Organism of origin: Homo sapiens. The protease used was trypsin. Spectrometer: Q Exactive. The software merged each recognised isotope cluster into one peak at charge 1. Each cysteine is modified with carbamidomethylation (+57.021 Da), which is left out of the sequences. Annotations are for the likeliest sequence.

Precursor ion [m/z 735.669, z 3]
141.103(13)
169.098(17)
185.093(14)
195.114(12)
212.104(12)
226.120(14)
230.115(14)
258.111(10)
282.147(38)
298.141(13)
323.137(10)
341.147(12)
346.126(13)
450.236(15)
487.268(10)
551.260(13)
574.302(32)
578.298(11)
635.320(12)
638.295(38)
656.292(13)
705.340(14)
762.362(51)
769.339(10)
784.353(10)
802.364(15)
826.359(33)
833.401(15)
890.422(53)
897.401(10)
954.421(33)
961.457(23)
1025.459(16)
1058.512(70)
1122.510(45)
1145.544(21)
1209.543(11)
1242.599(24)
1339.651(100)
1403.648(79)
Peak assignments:
mz,ion
551.260,y5
638.295,y6 +S
769.339,y7 +M
826.359,y8 +G
897.401,y9 +A
954.421,y10 +G
1025.459,y11 +A
1122.510,y12 +P
1209.543,y13 +S
1403.648,y15 +PP
802.364,b7
487.268,y5-CH4SO
574.302,y6-CH4SO
705.340,y7-CH4SO
762.362,y8-CH4SO
833.401,y9-CH4SO
890.422,y10-CH4SO
961.457,y11-CH4SO
1058.512,y12-CH4SO
1145.544,y13-CH4SO
1242.599,y14-CH4SO
1339.651,y15-CH4SO
169.098,b2-H2O
298.141,b3-H2O
656.292,b6-H2O
784.353,b7-H2O
226.120,internal PAG
282.147,internal PPS
346.126,internal SEE
450.236,internal PPSPA
Interpretation: VSEEQTQPPSPAGAGMSTAM[Oxidation]GR
Conf.: probable, 90%
Competing matches: -
Mods: oxidation on M20
Calculated mass: 2203.9838 Da
Matched intensity: 88%
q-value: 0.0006
From protein: Gamma-interferon-inducible protein 16 (IFI16, Q16666)
Position in protein: 144-165
Organism: Homo sapiens
Neutral mass: 2203.985 Da
Order taken from the database: V1-Q7, T18-R22